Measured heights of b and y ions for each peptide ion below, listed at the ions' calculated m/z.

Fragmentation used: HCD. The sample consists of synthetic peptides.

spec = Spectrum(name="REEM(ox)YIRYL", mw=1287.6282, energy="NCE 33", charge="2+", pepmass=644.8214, masses=np.array([132.102,286.151,295.165,363.150,415.194,451.266,497.742,562.229,564.350,579.274,725.292,727.414,838.376,874.449,1003.492,1132.534]), heights=np.array([130,296,647,74,777,240,999,462,259,222,647,389,296,222,130,130]), assignment=["y1","b2","y2","b5++","b3","y3","b7++","b4","y4","b8++","b5","y5","b6","y6","y7","y8"])

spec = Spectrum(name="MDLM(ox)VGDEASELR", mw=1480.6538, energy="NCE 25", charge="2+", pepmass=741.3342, masses=np.array([175.119,247.075,288.203,360.159,417.246,504.278,507.194,561.758,575.315,606.263,618.300,663.284,675.814,704.357,778.311,819.384,876.406,907.354,975.474,978.391,1122.510,1235.594,1350.621]), heights=np.array([70,110,60,170,40,100,370,120,120,270,310,40,40,130,30,110,999,10,539,20,160,20,10]), assignment=["y1","b2","y2","b3","y3","y4","b4","y10++","y5","b5","y11++","b6","y12++","y6","b7","y7","y8","b8","y9","b9","y10","y11","y12"])

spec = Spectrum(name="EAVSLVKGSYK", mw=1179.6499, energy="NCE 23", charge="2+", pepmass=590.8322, masses=np.array([147.113,201.087,300.155,310.176,387.187,397.208,441.258,454.230,490.792,500.271,526.311,582.325,599.340,681.393,794.477,881.509,980.578,1034.552]), heights=np.array([50,180,90,20,30,10,90,80,240,40,100,999,40,140,70,220,50,20]), assignment=["y1","b2","b3","y2","b4","y3","y8++","y4","y9++","b5","y10++","y5","b6","y6","y7","y8","y9","b10"])

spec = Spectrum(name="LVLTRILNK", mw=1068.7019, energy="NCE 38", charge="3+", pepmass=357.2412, masses=np.array([147.113,213.160,261.156,374.240,429.282,487.324,583.393,643.425,696.477,744.473,857.557]), heights=np.array([896,448,517,155,138,86,276,172,103,999,379]), assignment=["y1","b2","y2","y3","y7++","y4","b5","y5","b6","y6","y7"])

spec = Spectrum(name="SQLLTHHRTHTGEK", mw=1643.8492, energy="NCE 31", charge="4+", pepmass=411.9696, masses=np.array([147.113,167.092,216.098,276.155,286.145,322.502,329.182,333.177,340.690,368.188,401.871,414.720,434.225,439.565,477.260,483.249,500.255,551.779,571.283,602.302,658.845,672.331,715.387,828.432,965.491]), heights=np.array([380,30,460,30,30,40,50,130,20,180,300,110,200,330,460,669,30,470,80,999,450,40,50,60,120]), assignment=["y1","y3++","b2","y2","y5++","y8+++","b3","y3","b6++","y9+++","y10+++","y7++","y4","y11+++","y12+++","y8++","b13+++","y9++","y5","y10++","y11++","y6","y12++","y7","y8"])

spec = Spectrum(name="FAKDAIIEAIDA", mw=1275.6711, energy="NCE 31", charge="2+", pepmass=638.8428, masses=np.array([205.082,219.113,318.166,323.682,347.208,380.224,444.745,462.235,480.263,518.246,533.272,631.330,646.356,759.440,888.483,959.520,1072.604]), heights=np.array([779,70,150,20,50,120,689,130,190,60,200,30,819,539,519,999,90]), assignment=["y2","b2","y3","b6++","b3","b7++","b8++","b4","b9++","y5","b5","y6","b6","b7","b8","b9","b10"])

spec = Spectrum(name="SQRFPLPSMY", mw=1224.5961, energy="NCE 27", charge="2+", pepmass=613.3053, masses=np.array([182.081,216.098,308.664,313.122,365.206,372.199,400.154,413.732,457.248,497.206,519.267,522.768,610.291,616.320,707.343,729.404,854.412,913.489,1010.513,1044.530]), heights=np.array([180,20,20,210,40,50,20,90,200,500,80,140,20,20,30,999,10,330,50,180]), assignment=["y1","b2","b5++","y2","b6++","b3","y3","b7++","b8++","y4","b4","b9++","y5","b5","y6","b6","y7","b8","y8","b9"])

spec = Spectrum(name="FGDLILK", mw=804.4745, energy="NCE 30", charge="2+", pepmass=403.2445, masses=np.array([147.113,205.097,260.197,320.124,373.281,433.208,486.365,546.292,601.392,658.413]), heights=np.array([210,110,380,150,110,70,140,20,180,999]), assignment=["y1","b2","y2","b3","y3","b4","y4","b5","y5","y6"])

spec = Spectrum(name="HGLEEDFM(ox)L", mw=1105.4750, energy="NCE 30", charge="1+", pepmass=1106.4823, masses=np.array([195.088,279.137,308.172,426.206,437.214,541.233,566.257,681.284,828.352,975.388]), heights=np.array([519,130,400,60,509,50,509,999,689,190]), assignment=["b2","y2","b3","y3","b4","y4","b5","b6","b7","b8"])

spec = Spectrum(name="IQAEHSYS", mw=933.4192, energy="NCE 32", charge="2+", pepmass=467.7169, masses=np.array([106.050,242.150,269.113,290.148,493.204,579.289,622.247,666.321,693.284,821.342]), heights=np.array([270,619,130,100,719,130,140,130,999,430]), assignment=["y1","b2","y2","b5++","y4","b5","y5","b6","y6","y7"])

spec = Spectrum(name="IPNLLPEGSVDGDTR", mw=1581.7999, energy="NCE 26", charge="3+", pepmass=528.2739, masses=np.array([175.119,211.144,276.167,282.125,325.187,331.659,375.175,391.194,438.271,448.215,516.733,551.355,563.242,648.408,662.310,749.342,777.451,806.364,834.472,921.504,935.406,1032.459]), heights=np.array([20,20,20,20,70,70,20,50,240,410,130,420,999,20,150,40,90,90,130,220,20,20]), assignment=["y1","b2","y2","y5++","b3","y6++","y7++","y3","b4","y4","y10++","b5","y5","b6","y6","y7","b7","y8","b8","b9","y9","y10"])

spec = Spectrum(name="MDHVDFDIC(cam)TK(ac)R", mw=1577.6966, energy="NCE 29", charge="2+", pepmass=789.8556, masses=np.array([175.119,384.134,446.272,483.202,598.229,606.303,666.822,719.387,724.335,745.297,834.414,860.324,973.408,981.482,1096.509,1133.439,1195.578,1332.636]), heights=np.array([60,619,40,190,150,120,599,240,140,50,190,90,50,310,999,10,440,10]), assignment=["y1","b3","y3","b4","b5","y4","y10++","y5","y11++","b6","y6","b7","b8","y7","y8","b9","y9","y10"])

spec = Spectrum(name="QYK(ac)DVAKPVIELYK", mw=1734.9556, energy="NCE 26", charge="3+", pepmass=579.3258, masses=np.array([147.113,292.129,310.176,423.260,431.258,462.235,495.305,530.824,552.303,577.262,580.358,637.871,665.387,676.330,722.924,747.367,764.455,804.456,861.508,989.603,1060.640]), heights=np.array([110,60,80,80,709,30,180,120,80,30,270,729,230,30,470,60,110,140,999,40,20]), assignment=["y1","b2","y2","y3","y7++","b3","y8++","y9++","y4","b4","y10++","y11++","y5","b5","y12++","b6","y6","y13++","y7","y8","y9"])